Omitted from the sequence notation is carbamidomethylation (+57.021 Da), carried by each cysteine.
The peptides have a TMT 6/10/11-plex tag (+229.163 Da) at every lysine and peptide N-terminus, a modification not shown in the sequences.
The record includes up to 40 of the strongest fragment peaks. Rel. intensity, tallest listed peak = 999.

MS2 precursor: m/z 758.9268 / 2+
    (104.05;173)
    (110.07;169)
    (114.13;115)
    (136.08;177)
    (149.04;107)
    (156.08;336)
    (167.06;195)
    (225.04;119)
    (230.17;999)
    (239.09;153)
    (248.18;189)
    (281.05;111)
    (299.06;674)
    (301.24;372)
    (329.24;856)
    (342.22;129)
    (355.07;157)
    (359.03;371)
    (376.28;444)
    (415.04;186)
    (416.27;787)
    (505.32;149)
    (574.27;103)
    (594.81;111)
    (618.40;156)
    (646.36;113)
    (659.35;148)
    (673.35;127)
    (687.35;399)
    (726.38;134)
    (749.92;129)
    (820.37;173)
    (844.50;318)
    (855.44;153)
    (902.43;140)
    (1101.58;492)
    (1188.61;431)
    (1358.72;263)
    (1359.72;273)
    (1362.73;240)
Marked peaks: 230.17 is cleaved tag, 301.24 is a1, 329.24 is b1, 376.28 is y1, 416.27 is b2, 505.32 is y2, 594.81 is y8²⁺, 618.40 is y3, 673.35 is b4, 749.92 is parent-H2O²⁺, 844.50 is y5, 1101.58 is y7, 1188.61 is y8
Candidates:
  VSPCPELEK, probability 99%
PTMs: only the fixed ones | Theoretical neutral mass: 1515.8373 Da | Precursor error: +1.2 ppm | Observed mass: 1515.839 Da

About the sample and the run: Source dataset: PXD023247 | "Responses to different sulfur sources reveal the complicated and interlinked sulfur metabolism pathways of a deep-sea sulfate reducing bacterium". Species sampled: Oceanidesulfovibrio marinus. Experimental condition: run type: fraction series; strain: CS1; material: cells. Proteins were digested with trypsin. MS/MS on Q Exactive Plus, fragmentation by HCD.